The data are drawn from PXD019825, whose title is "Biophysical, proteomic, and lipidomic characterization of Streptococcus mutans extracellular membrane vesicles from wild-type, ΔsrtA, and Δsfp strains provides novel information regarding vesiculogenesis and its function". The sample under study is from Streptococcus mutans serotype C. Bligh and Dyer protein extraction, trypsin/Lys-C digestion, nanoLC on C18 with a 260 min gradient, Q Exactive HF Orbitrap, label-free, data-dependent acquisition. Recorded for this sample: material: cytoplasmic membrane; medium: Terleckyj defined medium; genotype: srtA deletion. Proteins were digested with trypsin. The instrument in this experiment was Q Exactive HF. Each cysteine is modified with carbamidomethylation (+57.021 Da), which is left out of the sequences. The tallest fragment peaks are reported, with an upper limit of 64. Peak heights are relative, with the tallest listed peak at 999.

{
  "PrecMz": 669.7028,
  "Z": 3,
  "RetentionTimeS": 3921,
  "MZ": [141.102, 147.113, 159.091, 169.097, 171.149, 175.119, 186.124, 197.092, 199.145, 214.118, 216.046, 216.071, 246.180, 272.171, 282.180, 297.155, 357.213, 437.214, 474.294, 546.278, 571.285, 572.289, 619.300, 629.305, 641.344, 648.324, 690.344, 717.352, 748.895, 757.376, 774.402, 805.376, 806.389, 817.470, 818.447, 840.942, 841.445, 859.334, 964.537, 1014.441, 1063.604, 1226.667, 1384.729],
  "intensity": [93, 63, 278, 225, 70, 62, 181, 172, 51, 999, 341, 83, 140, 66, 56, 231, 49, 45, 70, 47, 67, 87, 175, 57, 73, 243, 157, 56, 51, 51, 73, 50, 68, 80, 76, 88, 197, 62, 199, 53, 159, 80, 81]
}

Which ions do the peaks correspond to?
141.102 is internal-PA-CO, 147.113 is y1, 169.097 is internal-PA, 186.124 is a2, 197.092 is b2-NH3, 214.118 is b2, 246.180 is y2, 282.180 is internal-LPA, 297.155 is internal-PAQ, 357.213 is y3-H2O, 474.294 is y4, 817.470 is y7, 840.942 is y15++, 964.537 is y8, 1063.604 is y9, 1226.667 is y10, 1384.729 is y12

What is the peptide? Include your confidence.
{"VNLPAQGTYVFTNKVEVK": 0.99}